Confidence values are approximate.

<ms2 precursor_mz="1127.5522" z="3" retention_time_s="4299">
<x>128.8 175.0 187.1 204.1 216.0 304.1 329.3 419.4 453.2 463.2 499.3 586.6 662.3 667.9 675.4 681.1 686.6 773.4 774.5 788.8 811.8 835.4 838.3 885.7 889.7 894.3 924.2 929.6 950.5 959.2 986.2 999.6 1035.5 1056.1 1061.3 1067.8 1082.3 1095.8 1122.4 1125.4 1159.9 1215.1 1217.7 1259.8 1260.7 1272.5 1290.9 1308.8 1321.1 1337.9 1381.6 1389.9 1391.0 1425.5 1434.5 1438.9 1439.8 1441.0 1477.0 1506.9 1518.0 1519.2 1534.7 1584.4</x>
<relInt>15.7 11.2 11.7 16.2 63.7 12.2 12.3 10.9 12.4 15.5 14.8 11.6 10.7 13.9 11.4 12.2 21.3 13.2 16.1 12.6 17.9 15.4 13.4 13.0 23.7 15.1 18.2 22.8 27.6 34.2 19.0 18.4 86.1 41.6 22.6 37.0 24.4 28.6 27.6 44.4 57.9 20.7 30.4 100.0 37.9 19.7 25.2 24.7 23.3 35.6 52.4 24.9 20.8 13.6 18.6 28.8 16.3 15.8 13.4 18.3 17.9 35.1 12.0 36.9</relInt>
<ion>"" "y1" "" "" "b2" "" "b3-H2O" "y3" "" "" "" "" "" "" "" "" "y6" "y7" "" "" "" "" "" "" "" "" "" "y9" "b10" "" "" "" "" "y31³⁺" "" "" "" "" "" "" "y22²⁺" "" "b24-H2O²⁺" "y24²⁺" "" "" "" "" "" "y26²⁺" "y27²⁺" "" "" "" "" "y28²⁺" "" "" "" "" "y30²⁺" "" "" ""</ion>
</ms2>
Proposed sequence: SQMSADSGVSLTSASQRTDQDSVIGVSPAVMIR
Posterior probability: 90%
PTMs: none | Calculated mass: 3379.6348 Da | Matched intensity: 35% | Bonds covered: 13 of 32 | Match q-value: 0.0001 | Protein match: MAP kinase-activating death domain protein (Madd, Q80U28) | Position in protein: 1156-1188 | Organism: Mus musculus | Residues the ladder does not order: S1-Q2, S4-A5, G8-V9, T12-I24, G25-V26, P28-V30, M31-I32

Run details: Origin (species): Mus musculus. Sample details: strain: Swiss; material: brain synaptic membrane fraction; time: postnatal day 15; extract: immunoprecipitation, on-bead tryptic digest. Protein cleavage by trypsin. Recorded with HCD fragmentation (instrument: Orbitrap Fusion Lumos). Fragment m/z values are accurate only to about 0.5.